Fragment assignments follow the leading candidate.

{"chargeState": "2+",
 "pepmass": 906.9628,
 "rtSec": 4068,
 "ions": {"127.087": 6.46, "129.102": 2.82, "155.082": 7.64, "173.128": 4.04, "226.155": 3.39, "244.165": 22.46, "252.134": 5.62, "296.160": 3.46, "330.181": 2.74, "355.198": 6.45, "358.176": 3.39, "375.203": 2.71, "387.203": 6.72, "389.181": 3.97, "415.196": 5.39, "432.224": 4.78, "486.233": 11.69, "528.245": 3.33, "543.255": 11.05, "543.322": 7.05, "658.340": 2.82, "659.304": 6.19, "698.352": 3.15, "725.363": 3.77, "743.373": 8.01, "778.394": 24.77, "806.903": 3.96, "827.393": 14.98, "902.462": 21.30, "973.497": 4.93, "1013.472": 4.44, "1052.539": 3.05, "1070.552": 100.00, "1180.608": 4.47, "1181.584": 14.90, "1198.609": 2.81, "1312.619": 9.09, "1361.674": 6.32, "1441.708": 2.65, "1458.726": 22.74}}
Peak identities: 244.165 (y2), 658.340 (y6), 902.462 (y8), 973.497 (y9), 1070.552 (y10), 1198.609 (y11), 1361.674 (y12), 1458.726 (y13), 778.394 (y14(2+)), 806.903 (y15(2+)), 355.198 (b4), 743.373 (b7), 129.102 (y1-18), 226.155 (y2-18), 1052.539 (y10-18), 1180.608 (y11-18), 1181.584 (y11-17), 1441.708 (y13-17), 725.363 (b7-18), 173.128 (a2), 127.087 (internal GP-28), 155.082 (internal GP), 252.134 (internal GPP), 358.176 (internal PPY), 389.181 (internal PYQ), 415.196 (internal GPPY), 486.233 (internal PPYQ), 528.245 (internal PAPFD), 659.304 (internal PFDGLE)
Possible sequences:
* SIGPPYQPAPFDGLEPK, probability 0.99
Modified residues: none
Calculated monoisotopic mass: 1811.9094 Da
Mass error: +0.9 ppm
Matched intensity: 82%
Species: Sordaria macrospora

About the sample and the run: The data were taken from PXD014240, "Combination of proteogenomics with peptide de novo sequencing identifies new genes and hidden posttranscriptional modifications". The sample derives from Sordaria macrospora. Sample details: strain: R19027 (wild type); genotype: wild type; genome: PRJNA391581; material: mycelium; time: 7 days; medium: BMM liquid medium; method: trypsin digestion, pH 8. Digested with trypsin.